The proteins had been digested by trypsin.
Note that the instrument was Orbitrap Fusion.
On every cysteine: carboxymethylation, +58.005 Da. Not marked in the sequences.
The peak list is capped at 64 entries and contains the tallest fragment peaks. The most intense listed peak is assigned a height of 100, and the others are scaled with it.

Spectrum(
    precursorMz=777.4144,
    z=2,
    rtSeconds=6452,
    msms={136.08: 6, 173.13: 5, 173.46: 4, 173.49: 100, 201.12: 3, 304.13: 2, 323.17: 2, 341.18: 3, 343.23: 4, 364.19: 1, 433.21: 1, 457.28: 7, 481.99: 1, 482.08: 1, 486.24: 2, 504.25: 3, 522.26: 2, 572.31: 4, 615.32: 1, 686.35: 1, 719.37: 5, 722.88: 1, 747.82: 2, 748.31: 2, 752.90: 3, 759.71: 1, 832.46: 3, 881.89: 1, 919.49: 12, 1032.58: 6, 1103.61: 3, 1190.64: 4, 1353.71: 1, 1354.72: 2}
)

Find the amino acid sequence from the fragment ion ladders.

For the precursor at m/z 777.4144 in charge state 2+, the neutral mass is 1552.814 Da.

The y ions, taken from the C-terminus, build up from water plus a proton (19.018):
y? 343.23: +324.21 = a gap of unknown composition
y? 457.28: +114.05 = N
y? 572.31: +115.03 = a gap consistent with D
y? 719.37: +147.06 = F
y? 832.46: +113.09 = L/I
y? 919.49: +87.03 = S
y? 1032.58: +113.09 = L/I
y? 1103.61: +71.03 = A
y? 1190.64: +87.03 = S
y? 1353.71: +163.07 = Y
Difference between MH+ and the last y ion: 200.11 = a gap, perhaps L/I + S, or T + V

b series | from N-terminus | start H+ (1.007):
b2 201.12: +200.11 = a gap, perhaps L/I + S, or T + V
b3 364.19: +163.07 = Y
b5 522.26: +158.07 = a gap, perhaps A + S, or G + T

Combined: [200.11]YSALSLF[115.03]N[324.21]. These steps give only the mass of each gap. L stands for leucine or isoleucine, which have the same mass.

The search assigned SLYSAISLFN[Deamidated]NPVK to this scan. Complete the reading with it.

200.11: SL, 200.116 by calculation
115.03: N[Deamidated], 115.027 by calculation
324.21: PVK, 324.216 by calculation
Peptide mass: 1552.814 Da (calculated).

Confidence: near certain, 98%
Peak annotations: 343.23 [y(3)+ +PVK] | 457.28 [y(4)+ +N] | 572.31 [y(5)+ +N[Deamidated]] | 719.37 [y(6)+ +F] | 832.46 [y(7)+ +L] | 919.49 [y(8)+ +S] | 1032.58 [y(9)+ +I] | 1103.61 [y(10)+ +A] | 1190.64 [y(11)+ +S] | 1353.71 [y(12)+ +Y] | 201.12 [b(2)+ +SL] | 364.19 [b(3)+ +Y] | 522.26 [b(5)+ +SA] | 433.21 [b(4)-H2O+] | 504.25 [b(5)-H2O+] | 173.13 [a(2)+] | 136.08 [imm(Y)] | 1354.72 [y(12)+ M+1]